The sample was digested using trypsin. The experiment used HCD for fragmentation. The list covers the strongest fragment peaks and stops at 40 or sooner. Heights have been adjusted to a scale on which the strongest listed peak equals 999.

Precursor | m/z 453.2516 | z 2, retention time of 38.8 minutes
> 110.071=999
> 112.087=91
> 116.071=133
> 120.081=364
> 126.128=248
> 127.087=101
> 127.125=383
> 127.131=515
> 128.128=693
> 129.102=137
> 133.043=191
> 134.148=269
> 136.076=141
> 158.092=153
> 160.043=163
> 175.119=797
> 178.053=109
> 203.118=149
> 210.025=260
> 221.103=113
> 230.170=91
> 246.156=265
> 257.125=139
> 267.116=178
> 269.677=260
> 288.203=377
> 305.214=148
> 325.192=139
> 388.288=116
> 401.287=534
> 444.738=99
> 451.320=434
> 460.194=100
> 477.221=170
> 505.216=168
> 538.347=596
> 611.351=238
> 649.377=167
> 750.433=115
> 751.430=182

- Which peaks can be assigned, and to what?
  H immonium	110.071
R-NH3 immonium	112.087
y1-NH3	158.092
y1	175.119
internal-GAQ	257.125
y4++	269.677
y2	288.203
y5-NH3++	325.192
y3	401.287
parent-NH3++	444.738
a5	477.221
b5	505.216
y4	538.347
y5-NH3	649.377

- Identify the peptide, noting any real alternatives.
  (-17.03)-QGAQHLLR
Confidence: very strong, 99%
Close rivals: nothing close

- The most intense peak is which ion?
  mz=110.071; ion=H immonium; description=the immonium ion of histidine

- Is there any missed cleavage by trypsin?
  The peptide contains none.